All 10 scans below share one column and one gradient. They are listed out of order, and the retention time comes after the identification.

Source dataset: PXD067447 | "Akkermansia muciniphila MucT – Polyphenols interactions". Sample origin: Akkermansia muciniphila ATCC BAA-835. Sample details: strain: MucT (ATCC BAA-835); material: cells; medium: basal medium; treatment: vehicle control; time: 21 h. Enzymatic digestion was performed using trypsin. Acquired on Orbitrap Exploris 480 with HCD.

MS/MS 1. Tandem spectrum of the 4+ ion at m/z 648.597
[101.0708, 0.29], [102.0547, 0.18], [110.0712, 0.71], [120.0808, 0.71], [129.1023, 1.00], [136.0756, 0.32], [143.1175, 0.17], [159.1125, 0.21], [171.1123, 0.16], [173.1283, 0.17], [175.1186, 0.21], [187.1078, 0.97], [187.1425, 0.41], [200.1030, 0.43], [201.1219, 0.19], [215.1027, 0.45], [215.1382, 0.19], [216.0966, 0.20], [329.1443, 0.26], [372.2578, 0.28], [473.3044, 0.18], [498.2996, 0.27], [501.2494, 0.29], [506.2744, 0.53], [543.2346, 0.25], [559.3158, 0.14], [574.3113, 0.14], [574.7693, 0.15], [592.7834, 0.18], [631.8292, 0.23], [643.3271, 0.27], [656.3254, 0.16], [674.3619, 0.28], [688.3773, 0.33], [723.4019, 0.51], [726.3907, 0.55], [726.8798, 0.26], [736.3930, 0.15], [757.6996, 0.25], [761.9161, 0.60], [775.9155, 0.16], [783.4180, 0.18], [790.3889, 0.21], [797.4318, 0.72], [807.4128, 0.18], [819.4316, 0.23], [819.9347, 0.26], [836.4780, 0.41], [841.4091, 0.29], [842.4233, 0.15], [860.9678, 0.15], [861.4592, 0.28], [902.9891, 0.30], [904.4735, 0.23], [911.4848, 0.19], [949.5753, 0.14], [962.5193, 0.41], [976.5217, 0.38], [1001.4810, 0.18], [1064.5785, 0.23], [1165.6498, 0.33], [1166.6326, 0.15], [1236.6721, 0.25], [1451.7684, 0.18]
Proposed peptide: DVAQEIQGLSVSQATDILSYTPKK
ID confidence: very strong
Peak labels:
y3 +PKK	372.2578
y4 +T	473.3044
y6 +SY	723.4019
y7 +L	836.4780
y8 +I	949.5753
y9 +D	1064.5785
y10 +T	1165.6498
y11 +A	1236.6721
y13 +SQ	1451.7684
y13²⁺	726.3907
y14²⁺ +V	775.9155
y15²⁺ +S	819.4316
y17²⁺ +GL	904.4735
b2 +DV	215.1027
b5 +AQE	543.2346
b6 +I	656.3254
b8 +QG	841.4091
y1-H2O	129.1023
y10-H2O²⁺	574.3113
y12-NH3²⁺	674.3619
a2	187.1078
internal-AQE	329.1443
imm(Q)	101.0708
imm(E)	102.0547
imm(Y)	136.0756
y15²⁺ 13C	819.9347
Recorded at 42.7 min

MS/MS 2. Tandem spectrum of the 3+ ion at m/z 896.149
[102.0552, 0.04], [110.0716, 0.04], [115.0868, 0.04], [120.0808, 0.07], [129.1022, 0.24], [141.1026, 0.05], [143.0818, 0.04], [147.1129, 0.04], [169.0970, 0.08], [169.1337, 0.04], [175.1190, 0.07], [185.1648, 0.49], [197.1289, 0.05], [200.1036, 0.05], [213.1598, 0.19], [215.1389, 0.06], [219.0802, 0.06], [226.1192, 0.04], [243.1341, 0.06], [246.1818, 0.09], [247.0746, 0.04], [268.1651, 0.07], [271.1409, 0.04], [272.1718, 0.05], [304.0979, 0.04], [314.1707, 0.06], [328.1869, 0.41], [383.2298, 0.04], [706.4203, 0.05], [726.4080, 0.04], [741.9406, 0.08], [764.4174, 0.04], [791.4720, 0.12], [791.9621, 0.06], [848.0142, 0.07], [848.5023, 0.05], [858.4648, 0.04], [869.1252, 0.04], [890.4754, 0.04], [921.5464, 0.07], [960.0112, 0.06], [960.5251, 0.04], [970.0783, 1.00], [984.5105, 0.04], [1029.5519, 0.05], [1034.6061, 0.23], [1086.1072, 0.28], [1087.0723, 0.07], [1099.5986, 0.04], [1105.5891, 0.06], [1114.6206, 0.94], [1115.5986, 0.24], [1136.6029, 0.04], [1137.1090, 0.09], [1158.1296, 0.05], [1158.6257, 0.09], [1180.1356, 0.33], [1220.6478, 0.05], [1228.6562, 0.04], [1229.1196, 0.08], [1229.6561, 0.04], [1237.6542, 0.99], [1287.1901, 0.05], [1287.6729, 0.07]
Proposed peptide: LVDMGCEPFLVAASLEGVLAQRLVR
ID confidence: strong
Peak labels:
y1 +R	175.1190
y13²⁺	706.4203
y14²⁺ +A	741.9406
y15²⁺ +V	791.4720
y16²⁺ +L	848.0142
y17²⁺ +F	921.5464
y18²⁺ +P	970.0783
y19²⁺ +E	1034.6061
y20²⁺ +C	1086.1072
y21²⁺ +G	1114.6206
y22²⁺ +M	1180.1356
y23²⁺ +D	1237.6542
y24²⁺ +V	1287.1901
b2 +LV	213.1598
b3 +D	328.1869
y21-H2O²⁺	1105.5891
y23-H2O²⁺	1228.6562
y23-NH3²⁺	1229.1196
a2	185.1648
precursor-NH3³⁺	890.4754
internal-AA-CO	115.0868
internal-AA	143.0818
internal-AQ	200.1036
internal-LE-CO	215.1389
internal-DM-CO	219.0802
internal-LE	243.1341
internal-DM	247.0746
internal-DMG	304.0979
imm(E)	102.0552
imm(F)	120.0808
Recorded at 56.3 min

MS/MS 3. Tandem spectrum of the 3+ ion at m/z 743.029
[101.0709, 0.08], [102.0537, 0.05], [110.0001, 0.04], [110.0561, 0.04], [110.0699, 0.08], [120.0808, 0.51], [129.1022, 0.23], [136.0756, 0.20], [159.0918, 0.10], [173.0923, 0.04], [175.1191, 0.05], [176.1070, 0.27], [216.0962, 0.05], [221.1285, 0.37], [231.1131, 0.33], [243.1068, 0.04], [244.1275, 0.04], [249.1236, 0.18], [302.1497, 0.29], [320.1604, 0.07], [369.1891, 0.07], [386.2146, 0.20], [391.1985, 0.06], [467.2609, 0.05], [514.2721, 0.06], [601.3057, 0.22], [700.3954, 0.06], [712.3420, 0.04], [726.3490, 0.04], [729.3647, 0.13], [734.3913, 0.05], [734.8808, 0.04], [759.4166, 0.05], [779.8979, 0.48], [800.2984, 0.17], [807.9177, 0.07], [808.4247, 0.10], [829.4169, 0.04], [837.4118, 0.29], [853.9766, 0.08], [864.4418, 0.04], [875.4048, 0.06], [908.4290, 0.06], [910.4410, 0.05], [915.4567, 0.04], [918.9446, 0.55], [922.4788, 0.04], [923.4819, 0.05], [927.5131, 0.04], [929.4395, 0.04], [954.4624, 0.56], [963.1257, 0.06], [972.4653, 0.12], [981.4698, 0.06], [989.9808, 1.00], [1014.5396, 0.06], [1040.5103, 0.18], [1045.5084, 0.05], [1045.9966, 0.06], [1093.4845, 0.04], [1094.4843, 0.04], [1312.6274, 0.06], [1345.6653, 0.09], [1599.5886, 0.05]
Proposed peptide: FTAAYDGRPYLGWQSQPGGR
ID confidence: very strong
Peak labels:
y1 +R	175.1191
y4 +PGG	386.2146
y5 +Q	514.2721
y6 +S	601.3057
y7 +Q	729.3647
y9 +GW	972.4653
y12 +PYL	1345.6653
y14²⁺ +GR	779.8979
y15²⁺ +D	837.4118
y16²⁺ +Y	918.9446
y17²⁺ +A	954.4624
y18²⁺ +A	989.9808
y19²⁺ +T	1040.5103
b2 +FT	249.1236
b3 +A	320.1604
b4 +A	391.1985
b12	1312.6274
y4-NH3	369.1891
y7-NH3	712.3420
y18-NH3²⁺	981.4698
b2-H2O	231.1131
b3-H2O	302.1497
a2	221.1285
internal-TA	173.0923
internal-QS	216.0962
internal-TAA	244.1275
imm(Q)	101.0709
imm(F)	120.0808
imm(Y)	136.0756
imm(W)	159.0918
Recorded at 28.9 min

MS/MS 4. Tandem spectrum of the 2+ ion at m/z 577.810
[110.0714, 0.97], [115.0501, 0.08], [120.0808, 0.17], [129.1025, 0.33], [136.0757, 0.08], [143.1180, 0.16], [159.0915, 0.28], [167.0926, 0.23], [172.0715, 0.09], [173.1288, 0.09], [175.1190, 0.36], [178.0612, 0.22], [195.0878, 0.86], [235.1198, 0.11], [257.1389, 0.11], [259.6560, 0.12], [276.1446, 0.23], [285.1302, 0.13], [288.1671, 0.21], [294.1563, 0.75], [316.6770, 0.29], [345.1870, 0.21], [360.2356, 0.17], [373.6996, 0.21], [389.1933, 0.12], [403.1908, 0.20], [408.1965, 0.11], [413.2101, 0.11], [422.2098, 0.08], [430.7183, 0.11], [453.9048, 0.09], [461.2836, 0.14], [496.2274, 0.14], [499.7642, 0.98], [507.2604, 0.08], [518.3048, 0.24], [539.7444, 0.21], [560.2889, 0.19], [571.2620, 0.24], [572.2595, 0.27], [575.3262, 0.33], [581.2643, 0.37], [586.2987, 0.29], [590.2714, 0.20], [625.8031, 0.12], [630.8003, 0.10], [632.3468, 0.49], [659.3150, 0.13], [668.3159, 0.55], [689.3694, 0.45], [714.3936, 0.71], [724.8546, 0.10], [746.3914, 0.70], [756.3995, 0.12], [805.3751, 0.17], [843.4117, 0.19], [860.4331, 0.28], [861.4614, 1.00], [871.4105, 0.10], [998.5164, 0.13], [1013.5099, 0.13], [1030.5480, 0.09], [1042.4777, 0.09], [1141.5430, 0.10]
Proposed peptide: GVHFKYTFR
ID confidence: very strong
Peak labels:
y1 +R	175.1190
y4 +YTF	586.2987
y5 +K	714.3936
y6 +F	861.4614
y7 +H	998.5164
y7²⁺	499.7642
b3 +GVH	294.1563
b3-H2O	276.1446
a2	129.1025
imm(H)	110.0714
imm(F)	120.0808
imm(Y)	136.0757
Likely co-fragmented peptide: GHVNYPHWSTVGLNGGGGGTGKR, 4+, precursor 577.79. Ions: b2 195.0878, y3 360.2356, b4 408.1965, y4 461.2836, y5 518.3048, b5 571.2620, y6 575.3262, y7 632.3468, b6 668.3159, y8 689.3694, y9 746.3914, b7 805.3751, y10 860.4331
Recorded at 20.5 min

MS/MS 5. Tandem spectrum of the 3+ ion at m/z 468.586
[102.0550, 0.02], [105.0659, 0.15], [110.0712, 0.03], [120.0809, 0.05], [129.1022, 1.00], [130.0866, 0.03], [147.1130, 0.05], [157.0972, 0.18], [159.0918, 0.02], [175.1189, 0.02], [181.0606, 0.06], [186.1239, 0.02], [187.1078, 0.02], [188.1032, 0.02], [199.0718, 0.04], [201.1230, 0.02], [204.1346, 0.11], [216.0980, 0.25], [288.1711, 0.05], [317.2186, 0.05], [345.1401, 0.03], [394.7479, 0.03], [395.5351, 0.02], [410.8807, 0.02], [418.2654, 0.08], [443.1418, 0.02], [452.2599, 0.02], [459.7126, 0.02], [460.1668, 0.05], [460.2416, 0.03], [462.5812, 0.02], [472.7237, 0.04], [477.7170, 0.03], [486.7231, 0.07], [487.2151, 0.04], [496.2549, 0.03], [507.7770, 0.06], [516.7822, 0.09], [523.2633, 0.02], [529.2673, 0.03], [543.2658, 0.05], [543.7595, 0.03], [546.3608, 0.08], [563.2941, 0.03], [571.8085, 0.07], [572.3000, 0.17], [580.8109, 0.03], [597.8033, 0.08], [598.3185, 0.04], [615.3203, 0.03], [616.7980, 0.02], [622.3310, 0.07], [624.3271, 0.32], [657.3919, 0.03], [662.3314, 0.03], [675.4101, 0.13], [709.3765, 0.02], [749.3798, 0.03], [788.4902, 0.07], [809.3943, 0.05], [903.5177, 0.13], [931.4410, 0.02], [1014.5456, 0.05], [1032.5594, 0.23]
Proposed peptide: GVSQEDIEKTLGK
ID confidence: very strong
Peak labels:
y1 +K	147.1130
y2 +G	204.1346
y3 +L	317.2186
y4 +T	418.2654
y5 +K	546.3608
y6 +E	675.4101
y7 +I	788.4902
y7²⁺	394.7479
y8 +D	903.5177
y8²⁺	452.2599
y9 +E	1032.5594
y9²⁺	516.7822
y10²⁺ +Q	580.8109
y11²⁺ +S	624.3271
b2 +GV	157.0972
y1-NH3	130.0866
y2-H2O	186.1239
y2-NH3	187.1078
y4-NH3²⁺	201.1230
y6-H2O	657.3919
y9-H2O	1014.5456
y9-H2O²⁺	507.7770
y10-H2O²⁺	571.8085
y10-NH3²⁺	572.3000
y11-H2O²⁺	615.3203
a2	129.1022
precursor-H2O³⁺	462.5812
internal-SQ-CO	188.1032
internal-SQ	216.0980
internal-SQE	345.1401
internal-SQED	460.1668
imm(E)	102.0550
Recorded at 22.9 min

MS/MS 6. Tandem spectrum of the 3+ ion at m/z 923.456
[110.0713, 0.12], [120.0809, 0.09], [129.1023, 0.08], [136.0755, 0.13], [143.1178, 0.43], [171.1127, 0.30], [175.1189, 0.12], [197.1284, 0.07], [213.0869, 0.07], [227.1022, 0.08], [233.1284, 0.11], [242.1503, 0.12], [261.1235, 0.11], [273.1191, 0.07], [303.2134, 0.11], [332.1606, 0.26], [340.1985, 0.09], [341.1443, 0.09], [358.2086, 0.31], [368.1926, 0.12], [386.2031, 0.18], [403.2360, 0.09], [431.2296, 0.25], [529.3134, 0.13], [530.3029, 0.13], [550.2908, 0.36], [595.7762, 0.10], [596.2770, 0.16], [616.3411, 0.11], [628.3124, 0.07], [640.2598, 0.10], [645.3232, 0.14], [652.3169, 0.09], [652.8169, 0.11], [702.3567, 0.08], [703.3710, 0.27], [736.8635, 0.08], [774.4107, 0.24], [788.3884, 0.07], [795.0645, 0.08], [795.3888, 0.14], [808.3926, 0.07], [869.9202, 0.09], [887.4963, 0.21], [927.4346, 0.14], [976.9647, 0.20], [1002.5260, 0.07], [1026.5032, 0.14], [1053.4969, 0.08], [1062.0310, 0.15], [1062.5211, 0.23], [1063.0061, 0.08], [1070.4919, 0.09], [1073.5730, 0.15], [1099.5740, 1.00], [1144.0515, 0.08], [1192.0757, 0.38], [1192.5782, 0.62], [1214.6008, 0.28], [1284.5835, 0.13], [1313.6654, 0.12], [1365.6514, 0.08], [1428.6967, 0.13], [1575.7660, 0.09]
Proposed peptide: GLAGSPYAVVDYFDVDPDLASSPEKR
ID confidence: very strong
Peak labels:
y1 +R	175.1189
y2 +K	303.2134
y4 +PE	529.3134
y5 +S	616.3411
y6 +S	703.3710
y7 +A	774.4107
y8 +L	887.4963
y9 +D	1002.5260
y10 +P	1099.5740
y10²⁺	550.2908
y11 +D	1214.6008
y12 +V	1313.6654
y13 +D	1428.6967
y14 +F	1575.7660
y14²⁺	788.3884
y15²⁺ +Y	869.9202
y16²⁺ +D	927.4346
y17²⁺ +V	976.9647
y18²⁺ +V	1026.5032
y21²⁺ +PYA	1192.0757
b2 +GL	171.1127
b3 +A	242.1503
b5 +GS	386.2031
y19-NH3²⁺	1053.4969
b5-H2O	368.1926
b7-H2O	628.3124
a2	143.1178
a5	358.2086
internal-DP	213.0869
internal-PE	227.1022
internal-PY-CO	233.1284
internal-PY	261.1235
internal-PYA	332.1606
internal-PYAV	431.2296
internal-PYAVVD	645.3232
imm(F)	120.0809
imm(Y)	136.0755
y21²⁺ 13C	1192.5782
Recorded at 41.6 min

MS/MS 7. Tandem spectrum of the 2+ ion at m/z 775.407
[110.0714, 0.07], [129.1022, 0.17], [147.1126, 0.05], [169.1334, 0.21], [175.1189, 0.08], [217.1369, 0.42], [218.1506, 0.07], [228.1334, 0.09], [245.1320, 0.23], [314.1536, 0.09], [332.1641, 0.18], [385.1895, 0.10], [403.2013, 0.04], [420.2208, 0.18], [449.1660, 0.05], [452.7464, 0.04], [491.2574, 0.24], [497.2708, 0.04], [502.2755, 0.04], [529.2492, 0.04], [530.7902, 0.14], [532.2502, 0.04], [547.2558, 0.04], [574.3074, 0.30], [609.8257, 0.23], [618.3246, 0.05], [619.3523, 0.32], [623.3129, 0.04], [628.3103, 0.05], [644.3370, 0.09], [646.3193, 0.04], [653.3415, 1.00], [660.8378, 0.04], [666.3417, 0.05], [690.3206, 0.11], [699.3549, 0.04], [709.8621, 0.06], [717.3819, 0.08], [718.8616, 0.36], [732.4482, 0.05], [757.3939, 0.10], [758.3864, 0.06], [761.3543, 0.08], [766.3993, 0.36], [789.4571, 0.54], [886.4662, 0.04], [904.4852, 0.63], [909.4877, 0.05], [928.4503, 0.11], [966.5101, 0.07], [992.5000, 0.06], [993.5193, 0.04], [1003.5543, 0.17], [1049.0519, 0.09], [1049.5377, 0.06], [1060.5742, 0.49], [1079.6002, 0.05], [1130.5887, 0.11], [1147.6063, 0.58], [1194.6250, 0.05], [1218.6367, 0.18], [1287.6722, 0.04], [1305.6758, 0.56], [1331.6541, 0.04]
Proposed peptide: LMSASGVDGIKAGTSR
ID confidence: very strong
Peak labels:
y1 +R	175.1189
y4 +GTS	420.2208
y5 +A	491.2574
y6 +K	619.3523
y8 +GI	789.4571
y9 +D	904.4852
y9²⁺	452.7464
y10 +V	1003.5543
y10²⁺	502.2755
y11 +G	1060.5742
y11²⁺	530.7902
y12 +S	1147.6063
y12²⁺	574.3074
y13 +A	1218.6367
y13²⁺	609.8257
y14 +S	1305.6758
y14²⁺	653.3415
y15²⁺ +M	718.8616
b2 +LM	245.1320
b3 +S	332.1641
b4 +A	403.2013
b6 +SG	547.2558
b7 +V	646.3193
b8 +D	761.3543
b12	1130.5887
y9-H2O	886.4662
y14-H2O	1287.6722
y14-H2O²⁺	644.3370
y15-H2O²⁺	709.8621
b3-H2O	314.1536
b4-H2O	385.1895
b6-H2O	529.2492
b7-H2O	628.3103
a2	217.1369
a7	618.3246
precursor-H2O²⁺	766.3993
Recorded at 17.6 min

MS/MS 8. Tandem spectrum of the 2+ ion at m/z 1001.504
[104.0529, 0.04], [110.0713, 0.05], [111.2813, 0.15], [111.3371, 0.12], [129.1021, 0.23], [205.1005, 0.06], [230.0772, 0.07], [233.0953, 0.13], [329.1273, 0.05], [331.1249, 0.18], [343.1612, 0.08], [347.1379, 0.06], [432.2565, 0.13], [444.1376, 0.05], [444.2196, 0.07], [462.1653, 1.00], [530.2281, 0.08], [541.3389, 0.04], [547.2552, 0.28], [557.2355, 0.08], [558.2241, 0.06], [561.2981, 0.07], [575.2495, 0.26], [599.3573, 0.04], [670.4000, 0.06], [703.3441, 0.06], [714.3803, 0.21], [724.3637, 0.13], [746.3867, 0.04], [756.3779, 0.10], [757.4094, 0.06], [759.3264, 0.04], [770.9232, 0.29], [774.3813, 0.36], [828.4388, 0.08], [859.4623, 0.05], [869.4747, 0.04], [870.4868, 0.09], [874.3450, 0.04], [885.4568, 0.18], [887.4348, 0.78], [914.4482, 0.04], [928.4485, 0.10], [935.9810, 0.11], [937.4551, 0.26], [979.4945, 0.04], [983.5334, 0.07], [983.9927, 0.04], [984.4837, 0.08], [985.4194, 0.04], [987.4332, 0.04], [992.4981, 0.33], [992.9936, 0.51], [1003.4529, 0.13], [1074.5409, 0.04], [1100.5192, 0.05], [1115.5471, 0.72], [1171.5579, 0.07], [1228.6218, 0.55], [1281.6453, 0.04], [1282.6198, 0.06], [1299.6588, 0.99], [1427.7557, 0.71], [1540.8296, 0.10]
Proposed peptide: MTNDIKALIDYYEREK
ID confidence: very strong
Peak labels:
y3 +REK	432.2565
y4 +E	561.2981
y5 +Y	724.3637
y8 +IDY	1115.5471
y9 +L	1228.6218
y10 +A	1299.6588
y11 +K	1427.7557
y11²⁺	714.3803
y12 +I	1540.8296
y12²⁺	770.9232
y13²⁺ +D	828.4388
y14²⁺ +N	885.4568
y15²⁺ +T	935.9810
b2 +MT	233.0953
b3 +N	347.1379
b4 +D	462.1653
b5 +I	575.2495
b6 +K	703.3441
b7 +A	774.3813
b15²⁺	928.4485
y1-H2O	129.1021
y7-NH3	985.4194
y10-H2O	1281.6453
b3-H2O	329.1273
b5-H2O	557.2355
b5-NH3	558.2241
b7-H2O	756.3779
a2	205.1005
a5	547.2552
a7	746.3867
precursor-H2O²⁺	992.4981
precursor-NH3²⁺	992.9936
internal-ND	230.0772
internal-TND	331.1249
internal-NDI	343.1612
imm(M)	104.0529
Recorded at 38.6 min

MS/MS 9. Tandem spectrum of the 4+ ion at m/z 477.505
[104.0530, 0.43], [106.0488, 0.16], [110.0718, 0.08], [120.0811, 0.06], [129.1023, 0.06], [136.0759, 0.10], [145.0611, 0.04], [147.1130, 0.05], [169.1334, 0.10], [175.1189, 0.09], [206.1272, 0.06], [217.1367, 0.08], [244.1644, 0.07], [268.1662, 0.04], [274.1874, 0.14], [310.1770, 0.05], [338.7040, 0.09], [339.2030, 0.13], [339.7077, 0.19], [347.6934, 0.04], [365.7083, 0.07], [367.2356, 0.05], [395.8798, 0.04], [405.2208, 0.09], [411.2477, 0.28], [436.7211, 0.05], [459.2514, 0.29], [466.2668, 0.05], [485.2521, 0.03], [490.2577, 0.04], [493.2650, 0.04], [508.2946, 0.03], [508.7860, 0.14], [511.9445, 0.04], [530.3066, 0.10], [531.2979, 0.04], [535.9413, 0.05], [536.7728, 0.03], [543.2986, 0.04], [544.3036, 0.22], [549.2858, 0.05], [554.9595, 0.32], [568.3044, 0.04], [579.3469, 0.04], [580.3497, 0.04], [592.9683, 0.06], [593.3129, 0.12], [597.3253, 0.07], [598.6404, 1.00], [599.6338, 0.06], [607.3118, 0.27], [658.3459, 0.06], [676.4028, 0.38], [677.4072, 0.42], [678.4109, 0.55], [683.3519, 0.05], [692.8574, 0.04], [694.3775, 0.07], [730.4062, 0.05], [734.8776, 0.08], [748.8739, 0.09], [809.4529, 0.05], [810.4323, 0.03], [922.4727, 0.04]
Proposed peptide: LMERELGRPMPWHVR
ID confidence: very strong
Peak labels:
y1 +R	175.1189
y2 +V	274.1874
y3 +H	411.2477
y3²⁺	206.1272
y4 +W	597.3253
y5 +P	694.3775
y5²⁺	347.6934
y7 +PM	922.4727
y9²⁺ +GR	568.3044
y12³⁺ +REL	511.9445
y13³⁺ +E	554.9595
y14³⁺ +M	598.6404
b8²⁺	493.2650
b10²⁺ +PM	607.3118
b12²⁺ +PW	748.8739
a2	217.1367
imm(M)	104.0530
imm(H)	110.0718
Recorded at 23.4 min

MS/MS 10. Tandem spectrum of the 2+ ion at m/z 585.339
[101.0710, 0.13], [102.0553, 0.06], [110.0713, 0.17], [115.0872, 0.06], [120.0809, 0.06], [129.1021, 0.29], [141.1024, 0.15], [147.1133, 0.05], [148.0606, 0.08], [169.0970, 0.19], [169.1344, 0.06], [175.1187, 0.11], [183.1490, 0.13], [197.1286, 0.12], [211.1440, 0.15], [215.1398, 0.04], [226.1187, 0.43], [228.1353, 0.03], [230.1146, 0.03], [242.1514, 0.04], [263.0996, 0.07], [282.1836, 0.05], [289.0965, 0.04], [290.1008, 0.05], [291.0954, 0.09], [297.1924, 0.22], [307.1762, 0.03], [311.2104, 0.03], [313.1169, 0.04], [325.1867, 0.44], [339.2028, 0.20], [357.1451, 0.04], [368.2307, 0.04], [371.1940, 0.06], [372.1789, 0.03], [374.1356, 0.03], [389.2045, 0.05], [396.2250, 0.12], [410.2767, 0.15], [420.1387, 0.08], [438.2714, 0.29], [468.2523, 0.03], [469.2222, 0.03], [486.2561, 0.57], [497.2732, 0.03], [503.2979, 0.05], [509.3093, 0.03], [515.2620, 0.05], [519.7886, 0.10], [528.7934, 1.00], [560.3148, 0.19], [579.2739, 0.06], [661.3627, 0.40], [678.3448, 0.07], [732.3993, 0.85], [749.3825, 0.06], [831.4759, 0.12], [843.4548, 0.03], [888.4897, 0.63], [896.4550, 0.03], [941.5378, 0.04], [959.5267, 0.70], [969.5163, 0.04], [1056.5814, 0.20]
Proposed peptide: IPAGVATGSQLR
ID confidence: very strong
Peak labels:
y1 +R	175.1187
y4 +SQL	503.2979
y5 +G	560.3148
y6 +T	661.3627
y7 +A	732.3993
y8 +V	831.4759
y9 +G	888.4897
y10 +A	959.5267
y11 +P	1056.5814
y11²⁺	528.7934
b2 +IP	211.1440
b3 +A	282.1836
b4 +G	339.2028
b5 +V	438.2714
b6 +A	509.3093
y11-H2O²⁺	519.7886
a2	183.1490
a4	311.2104
a5	410.2767
internal-PA-CO	141.1024
internal-PA	169.0970
internal-PAG	226.1187
internal-AGV	228.1353
internal-ATG	230.1146
internal-QL	242.1514
internal-PAGV	325.1867
internal-PAGVA	396.2250
internal-PAGVAT	497.2732
imm(Q)	101.0710
Recorded at 18.0 min